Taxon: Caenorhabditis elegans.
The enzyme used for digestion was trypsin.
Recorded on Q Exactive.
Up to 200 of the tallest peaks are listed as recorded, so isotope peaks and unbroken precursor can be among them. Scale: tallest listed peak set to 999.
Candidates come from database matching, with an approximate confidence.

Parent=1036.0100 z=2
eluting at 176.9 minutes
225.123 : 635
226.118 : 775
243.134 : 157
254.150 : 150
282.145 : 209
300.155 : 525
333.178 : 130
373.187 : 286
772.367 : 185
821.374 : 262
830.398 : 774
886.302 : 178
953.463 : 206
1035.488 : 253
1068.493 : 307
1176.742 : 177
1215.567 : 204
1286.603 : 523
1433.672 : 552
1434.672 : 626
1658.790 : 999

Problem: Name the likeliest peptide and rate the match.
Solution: ELGLPQFAFDQTMFLGEK (confidence 99%)

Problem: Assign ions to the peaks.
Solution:
y3 +GEK: 333.178
y8: 953.463
y9 +D: 1068.493
y10 +F: 1215.567
y11 +A: 1286.603
y12 +F: 1433.672
y14 +PQ: 1658.790
b2 +EL: 243.134
b3 +G: 300.155
y13-H2O++: 772.367
y14-NH3++: 821.374
b2-H2O: 225.123
b3-H2O: 282.145
internal PQ: 226.118
internal PQF: 373.187
y12 iso1: 1434.672

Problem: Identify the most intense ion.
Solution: The peak at m/z 1658.790 comes from y14, that is, the last 14 residues (PQFAFDQTMFLGEK), charge 1+.